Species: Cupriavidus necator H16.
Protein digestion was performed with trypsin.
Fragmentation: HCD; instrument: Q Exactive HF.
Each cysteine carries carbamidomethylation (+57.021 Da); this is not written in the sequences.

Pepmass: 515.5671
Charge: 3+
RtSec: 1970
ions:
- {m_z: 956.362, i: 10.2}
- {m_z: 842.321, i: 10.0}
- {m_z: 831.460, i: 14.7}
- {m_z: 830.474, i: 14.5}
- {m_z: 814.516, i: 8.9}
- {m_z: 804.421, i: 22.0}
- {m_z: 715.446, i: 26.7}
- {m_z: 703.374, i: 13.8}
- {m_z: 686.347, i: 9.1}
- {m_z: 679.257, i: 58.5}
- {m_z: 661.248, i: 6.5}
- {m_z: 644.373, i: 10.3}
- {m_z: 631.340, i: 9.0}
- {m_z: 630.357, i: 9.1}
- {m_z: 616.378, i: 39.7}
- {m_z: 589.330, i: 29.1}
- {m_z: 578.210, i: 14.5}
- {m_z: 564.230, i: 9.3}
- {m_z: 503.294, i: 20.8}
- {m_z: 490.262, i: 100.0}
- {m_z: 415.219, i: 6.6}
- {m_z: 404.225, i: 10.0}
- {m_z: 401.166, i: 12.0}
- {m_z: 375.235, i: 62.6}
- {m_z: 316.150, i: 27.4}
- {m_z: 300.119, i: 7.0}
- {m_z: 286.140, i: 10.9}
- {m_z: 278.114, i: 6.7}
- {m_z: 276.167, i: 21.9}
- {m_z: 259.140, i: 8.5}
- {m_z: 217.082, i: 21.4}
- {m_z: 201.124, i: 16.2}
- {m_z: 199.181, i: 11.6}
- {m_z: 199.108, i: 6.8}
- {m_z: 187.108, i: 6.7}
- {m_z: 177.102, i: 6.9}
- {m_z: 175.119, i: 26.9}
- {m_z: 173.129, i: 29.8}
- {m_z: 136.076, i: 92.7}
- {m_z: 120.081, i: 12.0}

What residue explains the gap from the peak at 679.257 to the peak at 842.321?
The distance between the peaks is 163.064, which fits the residue mass of tyrosine (Y), 163.063.

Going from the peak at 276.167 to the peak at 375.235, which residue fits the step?
Spacing 99.068 -> valine (V), residue mass 99.068.

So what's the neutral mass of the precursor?
The expression (m/z − 1.00728) × 3 evaluates to 1543.679 Da.

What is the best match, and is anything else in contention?
TPSDYDYNVDVTR
P(correct): 0.98

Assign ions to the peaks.
136.076 = immonium Y, 173.129 = internal-VT-CO, 175.119 = y1, 199.108 = b2, 201.124 = internal-VT, 259.140 = y2-NH3, 276.167 = y2, 278.114 = internal-YN, 286.140 = b3, 300.119 = internal-PSD, 375.235 = y3, 401.166 = b4, 490.262 = y4, 564.230 = b5, 578.210 = internal-PSDYD, 589.330 = y5, 661.248 = b6-H2O, 679.257 = b6, 686.347 = y6-NH3, 703.374 = y6, 842.321 = b7, 956.362 = b8
Likely co-fragmented peptide: TDVVIVSAAR, charge 2, m/z 515.80; its peaks: 217.082 = b2, 316.150 = b3, 404.225 = y4, 415.219 = b4, 503.294 = y5, 616.378 = y6, 715.446 = y7, 814.516 = y8